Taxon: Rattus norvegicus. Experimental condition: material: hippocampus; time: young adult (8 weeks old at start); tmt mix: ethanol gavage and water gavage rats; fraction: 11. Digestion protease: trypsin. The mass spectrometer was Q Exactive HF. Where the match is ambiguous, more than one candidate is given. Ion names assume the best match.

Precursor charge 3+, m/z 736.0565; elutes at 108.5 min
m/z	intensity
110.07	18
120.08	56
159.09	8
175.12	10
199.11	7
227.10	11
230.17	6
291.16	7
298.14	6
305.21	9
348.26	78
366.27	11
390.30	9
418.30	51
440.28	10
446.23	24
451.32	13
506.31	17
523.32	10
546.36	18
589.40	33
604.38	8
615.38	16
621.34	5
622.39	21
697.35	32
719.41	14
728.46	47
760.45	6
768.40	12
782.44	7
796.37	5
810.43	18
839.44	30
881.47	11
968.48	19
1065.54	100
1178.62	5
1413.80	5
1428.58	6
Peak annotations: y9 (1065.54), Imm-F (120.08), b1 (418.30), b4 (697.35), y7 (839.44), y8 (968.48), b3 (546.36), b5 (810.43), y4 (506.31), y6 (768.40), internal-PE (227.10), b6 (881.47), y1 (175.12), tag ion (305.21), a1 (390.30), a5 (782.44), internal-PE-CO (199.11), internal-PEA (298.14), y5 (621.34), y10 (1178.62)
Possible sequences:
1. [TMTpro]-LGAC[Trioxidation]LAFLPEAFDFIAR: 90%
Modifications: a TMTpro tag on the N-terminus and trioxidation on C4 | Chemical formula: C96[13C]7H157N21[15N]2O28S | Calculated mass: 2205.1465 Da | Precursor mass error: +0.5 ppm | Explained intensity: 56% | Protein: Deaminated glutathione amidase (Nit1, Q7TQ94) | Location: 78-94 | Order not shown by the fragments: G2-A3, F14-A16